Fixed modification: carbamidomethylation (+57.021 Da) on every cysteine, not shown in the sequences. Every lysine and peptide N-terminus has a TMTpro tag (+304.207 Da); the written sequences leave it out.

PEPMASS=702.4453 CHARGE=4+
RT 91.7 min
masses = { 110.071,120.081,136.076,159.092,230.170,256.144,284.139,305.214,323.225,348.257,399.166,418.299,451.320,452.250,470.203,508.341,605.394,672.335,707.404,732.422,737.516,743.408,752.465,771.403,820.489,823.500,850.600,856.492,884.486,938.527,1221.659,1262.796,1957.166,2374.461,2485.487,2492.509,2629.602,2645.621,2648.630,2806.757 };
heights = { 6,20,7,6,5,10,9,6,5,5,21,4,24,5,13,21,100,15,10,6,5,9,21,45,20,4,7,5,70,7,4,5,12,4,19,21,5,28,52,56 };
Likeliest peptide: KLPVESIQIVLEELRK (90%)
Modified residues: only the fixed ones
Elemental formula: C110[13C]21H227N25[15N]6O34
Theoretical neutral mass: 2805.7513 Da
Explained intensity: 16%
Stretches of unproven order: P3-S6, I7-R15
Peak labels: 305.214 is cleaved tag; 451.320 is y1+; 737.516 is b1+; 850.600 is b2+; 1262.796 is b6+; 1957.166 is y14+; 2806.757 is p+

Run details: The sample was obtained from Rattus norvegicus. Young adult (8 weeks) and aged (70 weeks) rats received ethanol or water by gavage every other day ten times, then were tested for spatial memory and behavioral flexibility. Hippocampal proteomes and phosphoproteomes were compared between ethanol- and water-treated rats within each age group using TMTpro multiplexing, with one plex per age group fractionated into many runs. The sample: material: hippocampus; time: aged (70 weeks old at start); tmt mix: ethanol gavage and water gavage rats; fraction: 19. The protein sample was treated with trypsin for digestion. Measured on Q Exactive HF.